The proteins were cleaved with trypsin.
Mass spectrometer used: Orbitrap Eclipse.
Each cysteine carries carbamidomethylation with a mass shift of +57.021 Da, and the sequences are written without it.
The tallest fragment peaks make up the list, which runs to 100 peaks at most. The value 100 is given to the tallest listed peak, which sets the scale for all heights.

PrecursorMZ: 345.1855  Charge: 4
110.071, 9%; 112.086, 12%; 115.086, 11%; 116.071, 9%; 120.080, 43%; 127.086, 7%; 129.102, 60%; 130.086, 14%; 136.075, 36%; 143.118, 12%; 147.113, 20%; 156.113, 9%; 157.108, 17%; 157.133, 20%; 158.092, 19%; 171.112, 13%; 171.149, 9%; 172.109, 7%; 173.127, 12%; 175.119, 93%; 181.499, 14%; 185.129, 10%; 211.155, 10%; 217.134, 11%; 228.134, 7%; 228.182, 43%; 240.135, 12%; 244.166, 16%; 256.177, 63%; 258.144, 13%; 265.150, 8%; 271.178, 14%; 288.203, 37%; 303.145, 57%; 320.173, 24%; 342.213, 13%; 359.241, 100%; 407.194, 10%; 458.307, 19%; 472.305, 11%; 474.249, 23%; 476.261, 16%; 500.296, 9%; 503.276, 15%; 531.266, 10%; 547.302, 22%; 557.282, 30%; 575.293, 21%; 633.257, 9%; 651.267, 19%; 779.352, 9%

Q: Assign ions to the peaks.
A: {"y1": 147.113, "y3": 407.194, "y5": 651.267, "y6": 779.352, "b2": 256.177, "b4": 500.296, "y1-18": 129.102, "y1-17": 130.086, "y2-18": 258.144, "y5-18": 633.257, "b2-17(2+)": 120.080, "a2": 228.182, "a4": 472.305, "imm(R-17)": 112.086}

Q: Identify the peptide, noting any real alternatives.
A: RVPFVKEDMEK - 99%